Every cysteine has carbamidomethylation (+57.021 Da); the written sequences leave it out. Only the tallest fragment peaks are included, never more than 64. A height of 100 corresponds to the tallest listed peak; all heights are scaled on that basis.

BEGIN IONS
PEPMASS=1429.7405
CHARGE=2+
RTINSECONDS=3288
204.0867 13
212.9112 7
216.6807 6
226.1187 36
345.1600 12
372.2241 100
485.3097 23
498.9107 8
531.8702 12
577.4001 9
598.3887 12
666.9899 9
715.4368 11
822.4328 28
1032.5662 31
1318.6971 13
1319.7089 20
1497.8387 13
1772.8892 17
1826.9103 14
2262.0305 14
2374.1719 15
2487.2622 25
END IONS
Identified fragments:
m/z 372.2241: y3
m/z 485.3097: y4
m/z 598.3887: y5
m/z 1826.9103: y16
m/z 345.1600: b3
m/z 822.4328: b7
m/z 1032.5662: b9
m/z 1772.8892: b16
m/z 2374.1719: b21
m/z 2487.2622: b22
m/z 226.1187: internal PQ
Putative peptide: AICLLNHPIPNTNDAQSCQIIIPQK
Match probability: 0.90
Other contenders: nothing close
Modified residues: only the fixed ones; Formula: C123H204N36O38S2; Monoisotopic mass: 2857.4579 Da; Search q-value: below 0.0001; Measured neutral mass: 2857.466 Da; Residues whose order the peaks leave open: A1-C3, L4-H7, P8-I9, P10-Q16, S17-I20, P23-K25

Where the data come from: Proteins were subjected to digestion with trypsin. Fragmentation used: HCD.